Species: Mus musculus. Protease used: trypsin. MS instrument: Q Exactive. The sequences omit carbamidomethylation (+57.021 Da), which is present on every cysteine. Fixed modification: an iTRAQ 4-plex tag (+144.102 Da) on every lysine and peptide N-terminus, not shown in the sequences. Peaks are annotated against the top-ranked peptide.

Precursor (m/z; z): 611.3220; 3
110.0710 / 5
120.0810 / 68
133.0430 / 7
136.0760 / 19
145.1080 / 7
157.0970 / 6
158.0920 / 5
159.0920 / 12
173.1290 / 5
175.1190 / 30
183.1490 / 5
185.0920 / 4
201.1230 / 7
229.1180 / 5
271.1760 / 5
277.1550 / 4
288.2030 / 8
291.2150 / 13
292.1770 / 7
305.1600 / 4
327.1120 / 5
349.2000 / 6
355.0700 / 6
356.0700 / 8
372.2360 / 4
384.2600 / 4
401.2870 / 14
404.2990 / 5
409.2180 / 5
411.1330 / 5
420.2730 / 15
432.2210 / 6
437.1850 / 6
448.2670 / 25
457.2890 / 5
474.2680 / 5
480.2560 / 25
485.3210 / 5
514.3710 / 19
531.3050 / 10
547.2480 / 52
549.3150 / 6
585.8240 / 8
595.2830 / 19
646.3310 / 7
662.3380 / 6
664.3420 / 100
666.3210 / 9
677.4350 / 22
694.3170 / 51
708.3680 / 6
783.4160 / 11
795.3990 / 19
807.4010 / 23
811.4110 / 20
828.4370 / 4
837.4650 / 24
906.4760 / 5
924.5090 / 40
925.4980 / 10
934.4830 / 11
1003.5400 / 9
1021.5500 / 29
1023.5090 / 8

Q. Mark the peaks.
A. {"175.1190": "y1", "288.2030": "y2", "401.2870": "y3", "514.3710": "y4", "677.4350": "y5", "837.4650": "y6", "1021.5500": "y8", "292.1770": "b1", "349.2000": "b2", "448.2670": "b3", "549.3150": "b4", "664.3420": "b5", "811.4110": "b6", "158.0920": "y1-NH3", "271.1760": "y2-NH3", "384.2600": "y3-NH3", "1003.5400": "y8-H2O", "531.3050": "b4-H2O", "646.3310": "b5-H2O", "420.2730": "a3", "783.4160": "a6", "157.0970": "int. GV", "173.1290": "int. VT-CO", "185.0920": "int. PS", "201.1230": "int. VT", "277.1550": "int. YL", "411.1330": "int. SCY", "437.1850": "int. CYL", "120.0810": "F immonium", "133.0430": "C(cam) immonium", "136.0760": "Y immonium", "145.1080": "whole tag"}

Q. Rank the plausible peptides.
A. {"FGVTDFPSCYLLLR": "high"}

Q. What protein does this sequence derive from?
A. Sulfhydryl oxidase 1 (Qsox1, Q8BND5), residues 232 to 245.